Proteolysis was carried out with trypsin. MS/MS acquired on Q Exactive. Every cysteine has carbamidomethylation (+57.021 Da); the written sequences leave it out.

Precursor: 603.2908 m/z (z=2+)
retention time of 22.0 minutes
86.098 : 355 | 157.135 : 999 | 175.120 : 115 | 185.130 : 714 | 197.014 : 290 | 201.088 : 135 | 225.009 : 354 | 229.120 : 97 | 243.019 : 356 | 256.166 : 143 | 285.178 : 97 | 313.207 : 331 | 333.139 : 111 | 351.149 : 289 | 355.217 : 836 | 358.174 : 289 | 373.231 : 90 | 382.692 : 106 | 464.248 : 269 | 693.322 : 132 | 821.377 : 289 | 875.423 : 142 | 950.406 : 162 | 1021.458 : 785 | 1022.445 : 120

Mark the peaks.
y1+ +R 175.120, y4+ +TST 464.248, y6+ +ND 693.322, y7+ +Q 821.377, y9+ +AE 1021.458, b2+ +AI 185.130, b3+ +A 256.166, a2+ 157.135, int(AE) 201.088, immonium L/I 86.098

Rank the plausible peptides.
AIAEQNDTSTR
Match confidence: 99%
Not ruled out: none in contention

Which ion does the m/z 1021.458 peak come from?
The ion y9+ gives the peak at m/z 1021.458; it corresponds to the last 9 residues (AEQNDTSTR), charge 1+.

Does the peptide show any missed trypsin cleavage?
No missed cleavages.